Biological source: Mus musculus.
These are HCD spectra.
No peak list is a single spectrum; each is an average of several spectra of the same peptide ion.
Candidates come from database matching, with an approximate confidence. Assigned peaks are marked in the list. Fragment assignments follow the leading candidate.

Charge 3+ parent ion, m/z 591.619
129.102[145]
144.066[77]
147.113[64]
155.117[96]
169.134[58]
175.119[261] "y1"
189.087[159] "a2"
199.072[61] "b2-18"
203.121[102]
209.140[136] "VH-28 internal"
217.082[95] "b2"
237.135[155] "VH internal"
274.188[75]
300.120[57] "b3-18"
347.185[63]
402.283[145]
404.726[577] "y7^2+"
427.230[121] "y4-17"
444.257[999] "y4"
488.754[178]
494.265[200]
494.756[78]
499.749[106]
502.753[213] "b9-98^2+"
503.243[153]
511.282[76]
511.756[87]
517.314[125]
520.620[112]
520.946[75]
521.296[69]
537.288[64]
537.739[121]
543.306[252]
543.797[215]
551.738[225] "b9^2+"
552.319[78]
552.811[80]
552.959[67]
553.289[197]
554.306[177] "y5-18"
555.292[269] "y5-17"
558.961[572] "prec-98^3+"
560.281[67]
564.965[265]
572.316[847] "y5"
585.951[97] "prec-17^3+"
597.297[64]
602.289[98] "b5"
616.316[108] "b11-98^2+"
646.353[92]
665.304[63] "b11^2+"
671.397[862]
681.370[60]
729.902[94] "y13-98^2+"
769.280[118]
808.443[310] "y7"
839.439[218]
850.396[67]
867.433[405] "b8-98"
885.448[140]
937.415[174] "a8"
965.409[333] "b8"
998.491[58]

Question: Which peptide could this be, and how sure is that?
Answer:
* DTTQRS[Phospho]PVHVQPTAR: 95%